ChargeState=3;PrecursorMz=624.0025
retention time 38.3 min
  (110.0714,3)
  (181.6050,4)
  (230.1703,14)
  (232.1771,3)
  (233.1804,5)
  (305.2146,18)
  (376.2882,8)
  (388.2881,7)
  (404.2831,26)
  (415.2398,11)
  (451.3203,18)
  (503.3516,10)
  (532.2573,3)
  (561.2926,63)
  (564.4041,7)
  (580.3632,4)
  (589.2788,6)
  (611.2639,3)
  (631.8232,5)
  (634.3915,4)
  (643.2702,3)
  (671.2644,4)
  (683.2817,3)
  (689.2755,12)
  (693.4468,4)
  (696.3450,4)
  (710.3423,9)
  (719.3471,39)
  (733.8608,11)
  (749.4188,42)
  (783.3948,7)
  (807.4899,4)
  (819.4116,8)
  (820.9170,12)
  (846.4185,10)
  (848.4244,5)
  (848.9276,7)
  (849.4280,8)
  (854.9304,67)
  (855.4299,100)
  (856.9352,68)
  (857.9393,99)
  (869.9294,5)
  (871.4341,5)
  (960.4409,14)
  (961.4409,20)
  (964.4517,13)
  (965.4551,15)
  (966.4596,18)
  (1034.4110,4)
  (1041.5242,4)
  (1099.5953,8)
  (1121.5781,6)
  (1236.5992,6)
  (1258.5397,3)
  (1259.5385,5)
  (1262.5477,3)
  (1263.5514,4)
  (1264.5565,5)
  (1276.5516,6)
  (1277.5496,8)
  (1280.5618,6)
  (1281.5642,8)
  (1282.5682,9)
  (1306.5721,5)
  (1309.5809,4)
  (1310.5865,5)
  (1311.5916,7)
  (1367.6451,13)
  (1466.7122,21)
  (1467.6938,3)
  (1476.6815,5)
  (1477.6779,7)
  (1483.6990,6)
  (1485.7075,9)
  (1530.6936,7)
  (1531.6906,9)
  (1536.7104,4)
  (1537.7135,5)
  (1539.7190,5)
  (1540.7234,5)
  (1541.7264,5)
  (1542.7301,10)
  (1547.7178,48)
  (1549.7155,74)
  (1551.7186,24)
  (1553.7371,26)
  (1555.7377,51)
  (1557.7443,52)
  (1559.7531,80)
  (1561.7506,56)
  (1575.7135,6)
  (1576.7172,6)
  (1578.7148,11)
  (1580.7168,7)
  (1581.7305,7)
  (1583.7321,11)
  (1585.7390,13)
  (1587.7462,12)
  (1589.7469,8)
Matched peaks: y1 at 451.32 | y2 at 580.36 | y3 at 693.45 | y4 at 807.49 | y6 at 1121.58 | y6^2 at 561.29 | y7 at 1236.60 | y8 at 1367.65 | y9 at 1466.71 | y9^2 at 733.86 | b1 at 404.28 | b2 at 503.35 | b3 at 634.39 | b4 at 749.42 | a1 at 376.29 | tag ion at 305.21
What it could be: {"(+304.21)-VVMDYENLEK(+304.21) with a sodium ion in place of a proton (+21.982 Da) (unlocalised)": "90%"}
Observed mass: 1868.986 Da

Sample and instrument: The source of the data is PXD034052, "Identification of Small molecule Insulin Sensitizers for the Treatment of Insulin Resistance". Derived from Mus musculus. Experimental condition: multiplex: pooled TMTpro-16plex channels of mixed experimental conditions. Enzyme: trypsin. Data were collected with HCD fragmentation on Orbitrap Eclipse.